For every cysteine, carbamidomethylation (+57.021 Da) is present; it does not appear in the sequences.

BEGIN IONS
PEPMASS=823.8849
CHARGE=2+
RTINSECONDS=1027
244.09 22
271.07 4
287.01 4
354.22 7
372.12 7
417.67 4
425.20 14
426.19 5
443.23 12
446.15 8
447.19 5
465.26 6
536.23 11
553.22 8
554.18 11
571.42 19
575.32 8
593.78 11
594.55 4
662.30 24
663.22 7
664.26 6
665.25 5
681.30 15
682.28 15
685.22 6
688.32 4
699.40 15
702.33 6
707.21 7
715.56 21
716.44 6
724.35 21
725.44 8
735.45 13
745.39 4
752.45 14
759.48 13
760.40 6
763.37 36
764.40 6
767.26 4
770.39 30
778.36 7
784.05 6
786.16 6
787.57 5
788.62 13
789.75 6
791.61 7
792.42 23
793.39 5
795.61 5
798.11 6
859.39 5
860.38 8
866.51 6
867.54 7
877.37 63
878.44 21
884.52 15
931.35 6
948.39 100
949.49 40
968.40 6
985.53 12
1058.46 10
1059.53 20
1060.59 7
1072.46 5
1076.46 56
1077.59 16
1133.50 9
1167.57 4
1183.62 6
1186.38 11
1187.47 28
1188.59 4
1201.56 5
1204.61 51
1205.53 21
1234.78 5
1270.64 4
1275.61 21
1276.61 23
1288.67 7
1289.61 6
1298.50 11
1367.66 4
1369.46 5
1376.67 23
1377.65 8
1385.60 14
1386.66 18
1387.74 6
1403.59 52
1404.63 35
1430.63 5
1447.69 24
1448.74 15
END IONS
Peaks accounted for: [(244.09, "y2+"), (446.15, "y4+"), (575.32, "y5+"), (662.30, "y6+"), (763.37, "y7+"), (877.37, "y8+"), (948.39, "y9+"), (1076.46, "y10+"), (1204.61, "y11+"), (1275.61, "y12+"), (1376.67, "y13+"), (1447.69, "y14+"), (724.35, "y14++"), (788.62, "y15++"), (271.07, "b3+"), (372.12, "b4+"), (443.23, "b5+"), (571.42, "b6+"), (699.40, "b7+"), (770.39, "b8+"), (884.52, "b9+"), (985.53, "b10+"), (1072.46, "b11+"), (1201.56, "b12+"), (1288.67, "b13+"), (1403.59, "b14+"), (745.39, "y7-H2O+"), (859.39, "y8-H2O+"), (860.38, "y8-NH3+"), (931.35, "y9-NH3+"), (1058.46, "y10-H2O+"), (1059.53, "y10-NH3+"), (1187.47, "y11-NH3+"), (593.78, "y11-H2O++"), (1430.63, "y14-NH3+"), (354.22, "b4-H2O+"), (425.20, "b5-H2O+"), (553.22, "b6-H2O+"), (554.18, "b6-NH3+"), (681.30, "b7-H2O+"), (682.28, "b7-NH3+"), (752.45, "b8-H2O+"), (866.51, "b9-H2O+"), (968.40, "b10-NH3+"), (1183.62, "b12-H2O+"), (1270.64, "b13-H2O+"), (1385.60, "b14-H2O+"), (1386.66, "b14-NH3+"), (663.22, "y6+ isotope"), (764.40, "y7+ isotope"), (878.44, "y8+ isotope"), (949.49, "y9+ isotope"), (1060.59, "y10-NH3+ isotope"), (1077.59, "y10+ isotope"), (1188.59, "y11-NH3+ isotope"), (1205.53, "y11+ isotope"), (1289.61, "b13+ isotope"), (1377.65, "y13+ isotope"), (1387.74, "b14-NH3+ isotope"), (1404.63, "b14+ isotope"), (1448.74, "y14+ isotope")]
Match: AQATAQQANTSESDPK, very strong, 99%
Chemical formula: C65H107N21O29; Calculated monoisotopic mass: 1645.7544 Da; Error: +0.5 ppm; Peptide ends: one end was not made by the enzyme; Order not fixed by the main ion series: P15-K16

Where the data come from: The study's record names Mesomycoplasma hyopneumoniae 232 and Mycoplasma feriruminatoris. Washed cell pellets lysed in urea or SDS (FASP) buffer, reduced, alkylated, digested with Lys-C then trypsin, C18 desalted; nanoLC C18 120 min gradient on LTQ-Orbitrap Velos Pro, positive DDA top-20 CID. Recorded for this sample: strain: 232; material: cells; medium: Hayflick medium without glucose with 0.5% sodium pyruvate; time: 48 h growth. The digesting enzyme was trypsin. MS/MS on LTQ Orbitrap Velos, fragmentation by CID. Fragment masses are of low resolution, good to about 0.5 m/z.